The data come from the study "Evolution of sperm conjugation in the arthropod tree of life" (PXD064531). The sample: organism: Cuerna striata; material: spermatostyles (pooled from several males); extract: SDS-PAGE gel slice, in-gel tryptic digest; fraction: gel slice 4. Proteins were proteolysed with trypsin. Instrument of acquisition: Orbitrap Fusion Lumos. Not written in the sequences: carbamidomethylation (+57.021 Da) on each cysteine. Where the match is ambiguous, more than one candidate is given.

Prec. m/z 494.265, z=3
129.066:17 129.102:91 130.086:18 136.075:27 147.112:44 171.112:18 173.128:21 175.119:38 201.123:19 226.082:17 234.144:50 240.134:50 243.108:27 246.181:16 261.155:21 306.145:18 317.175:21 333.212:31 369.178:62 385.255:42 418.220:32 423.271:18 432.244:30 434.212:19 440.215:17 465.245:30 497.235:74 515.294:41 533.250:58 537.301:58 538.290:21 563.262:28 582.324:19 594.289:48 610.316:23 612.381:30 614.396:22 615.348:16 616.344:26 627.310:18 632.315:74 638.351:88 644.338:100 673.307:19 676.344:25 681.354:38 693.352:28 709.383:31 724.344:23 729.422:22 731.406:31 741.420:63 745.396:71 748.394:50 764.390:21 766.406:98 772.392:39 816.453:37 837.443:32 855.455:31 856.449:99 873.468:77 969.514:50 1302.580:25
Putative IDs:
1) KFPAAEAGATGFVSK	firm
Mods: none
Calculated mass: 1479.7722 Da
Observed mass: 1479.773 Da
Stretches of unproven order: K1-A5, G11-F12
What each peak is: [(644.338, "b6"), (766.406, "y8"), (129.102, "y1-H2O"), (638.351, "y6"), (497.235, "int PAAEAG"), (369.178, "int PAAE"), (537.301, "y5"), (748.394, "y8-H2O"), (240.134, "int PAA"), (234.144, "y2"), (147.112, "y1"), (515.294, "b5"), (772.392, "b8"), (837.443, "y9"), (709.383, "y7"), (333.212, "y3"), (616.344, "a6"), (627.310, "b6-NH3"), (306.145, "int TGF"), (130.086, "y1-NH3"), (440.215, "int PAAEA")]